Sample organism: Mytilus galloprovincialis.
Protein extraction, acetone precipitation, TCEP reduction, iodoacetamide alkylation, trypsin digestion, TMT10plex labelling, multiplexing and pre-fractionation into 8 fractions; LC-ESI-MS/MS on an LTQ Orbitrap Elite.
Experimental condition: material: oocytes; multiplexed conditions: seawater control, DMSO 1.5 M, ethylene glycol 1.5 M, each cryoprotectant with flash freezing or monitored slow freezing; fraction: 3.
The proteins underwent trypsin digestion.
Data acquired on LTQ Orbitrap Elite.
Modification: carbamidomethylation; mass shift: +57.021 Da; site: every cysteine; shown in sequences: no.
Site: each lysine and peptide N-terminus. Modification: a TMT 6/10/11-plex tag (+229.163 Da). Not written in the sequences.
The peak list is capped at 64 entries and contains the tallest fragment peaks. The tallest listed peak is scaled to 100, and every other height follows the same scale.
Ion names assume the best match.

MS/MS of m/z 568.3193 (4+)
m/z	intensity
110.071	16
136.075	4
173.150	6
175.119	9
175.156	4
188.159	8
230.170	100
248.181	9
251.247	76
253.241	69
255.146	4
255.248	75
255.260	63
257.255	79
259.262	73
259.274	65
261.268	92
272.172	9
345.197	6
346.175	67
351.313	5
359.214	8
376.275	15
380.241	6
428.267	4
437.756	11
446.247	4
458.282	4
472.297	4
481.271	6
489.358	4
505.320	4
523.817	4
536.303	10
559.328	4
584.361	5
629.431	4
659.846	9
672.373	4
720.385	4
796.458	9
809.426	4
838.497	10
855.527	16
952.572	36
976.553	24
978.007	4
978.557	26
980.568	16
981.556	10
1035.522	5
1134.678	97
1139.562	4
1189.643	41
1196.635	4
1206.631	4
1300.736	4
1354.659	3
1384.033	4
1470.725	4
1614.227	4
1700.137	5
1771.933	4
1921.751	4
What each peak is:
| m/z | ion |
|---|---|
| 175.119 | y1 |
| 272.172 | y2 |
| 629.431 | y3 |
| 855.527 | y5 |
| 428.267 | y5(2+) |
| 952.572 | y6 |
| 1196.635 | y8 |
| 380.241 | b3(2+) |
| 437.756 | b4(2+) |
| 481.271 | b5(2+) |
| 1189.643 | b7 |
| 659.846 | b8(2+) |
| 255.146 | y2-NH3 |
| 838.497 | y5-NH3 |
| 230.170 | cleaved tag |
Best candidate: GKDDSIDEPPEKPR (prob. 90%)
Modifications: only the fixed ones; Calculated mass: 2269.2523 Da; Mass error: -1.8 ppm; Intensity explained: 21%; Protein match: Ig-like domain-containing protein (MGAL_10B057409, A0A8B6F0B7); Residues: 428-441; Observed mass: 2269.248 Da; Residues the ladder does not order: G1-D3, P10-E11